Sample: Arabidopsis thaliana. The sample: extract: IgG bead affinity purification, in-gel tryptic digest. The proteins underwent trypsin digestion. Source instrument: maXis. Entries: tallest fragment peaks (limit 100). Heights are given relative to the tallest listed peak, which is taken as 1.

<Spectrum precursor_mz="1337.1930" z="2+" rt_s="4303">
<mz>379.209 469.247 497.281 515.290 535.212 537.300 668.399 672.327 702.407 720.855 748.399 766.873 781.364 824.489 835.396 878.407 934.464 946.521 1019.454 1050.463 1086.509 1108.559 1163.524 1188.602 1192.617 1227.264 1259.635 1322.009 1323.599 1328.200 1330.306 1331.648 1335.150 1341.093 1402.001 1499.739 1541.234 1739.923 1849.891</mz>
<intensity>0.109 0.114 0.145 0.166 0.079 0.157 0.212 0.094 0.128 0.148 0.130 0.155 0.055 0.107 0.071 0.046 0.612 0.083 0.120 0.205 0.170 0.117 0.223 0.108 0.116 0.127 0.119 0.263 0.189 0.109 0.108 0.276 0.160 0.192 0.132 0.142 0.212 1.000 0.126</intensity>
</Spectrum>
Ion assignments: 668.399 [y6], 824.489 [y8 +GV], 1739.923 [y17], 835.396 [b7], 934.464 [b8 +V], 1849.891 [b17], 1328.200 [precursor-H2O²⁺]
Interpretation: YGVWESLVPSSM(ox)LSPTVGVPDIVPK
How sure: 0.60
Other possibilities: none
Precursor neutral mass: 2672.371 Da